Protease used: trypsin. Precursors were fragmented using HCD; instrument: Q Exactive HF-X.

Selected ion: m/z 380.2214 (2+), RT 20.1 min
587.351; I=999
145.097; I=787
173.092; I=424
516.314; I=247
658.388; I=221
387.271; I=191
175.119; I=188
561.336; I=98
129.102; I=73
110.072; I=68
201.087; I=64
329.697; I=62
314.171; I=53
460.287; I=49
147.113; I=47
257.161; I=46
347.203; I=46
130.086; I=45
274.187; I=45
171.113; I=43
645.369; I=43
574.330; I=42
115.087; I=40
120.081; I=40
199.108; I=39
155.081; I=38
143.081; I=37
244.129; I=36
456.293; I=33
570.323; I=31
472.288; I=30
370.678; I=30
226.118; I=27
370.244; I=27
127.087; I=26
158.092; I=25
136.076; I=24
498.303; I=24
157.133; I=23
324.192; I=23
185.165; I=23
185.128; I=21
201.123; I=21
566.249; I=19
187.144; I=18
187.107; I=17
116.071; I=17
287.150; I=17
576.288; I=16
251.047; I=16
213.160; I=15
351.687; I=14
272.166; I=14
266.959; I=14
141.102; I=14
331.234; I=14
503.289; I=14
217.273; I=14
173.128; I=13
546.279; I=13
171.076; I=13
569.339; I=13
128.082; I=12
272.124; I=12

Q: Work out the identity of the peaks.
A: 175.119: y(1)+; 274.187: y(2)+; 387.271: y(3)+; 516.314: y(4)+; 587.351: y(5)+; 658.388: y(6)+; 329.697: y(6)++; 173.092: b(2)+; 244.129: b(3)+; 158.092: y(1)-NH3+; 257.161: y(2)-NH3+; 370.244: y(3)-NH3+; 498.303: y(4)-H2O+; 569.339: y(5)-H2O+; 570.323: y(5)-NH3+; 155.081: b(2)-H2O+; 226.118: b(3)-H2O+; 145.097: a(2)+; 115.087: internal-AA-CO; 143.081: internal-AA; 185.165: internal-LV-CO; 201.087: internal-AE; 213.160: internal-LV; 272.124: internal-AAE; 314.171: internal-AEL

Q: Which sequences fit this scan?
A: TAAELVR [confident, 99%]

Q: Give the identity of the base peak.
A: Assignment for m/z 587.351: y(5)+, i.e. the last 5 residues (AELVR), charge 1+.

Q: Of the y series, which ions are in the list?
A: y1, y2, y3, y4, y5 and y6.

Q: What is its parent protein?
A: Methylenetetrahydrofolate reductase (A0A0F7SQL2), residues 129 to 135.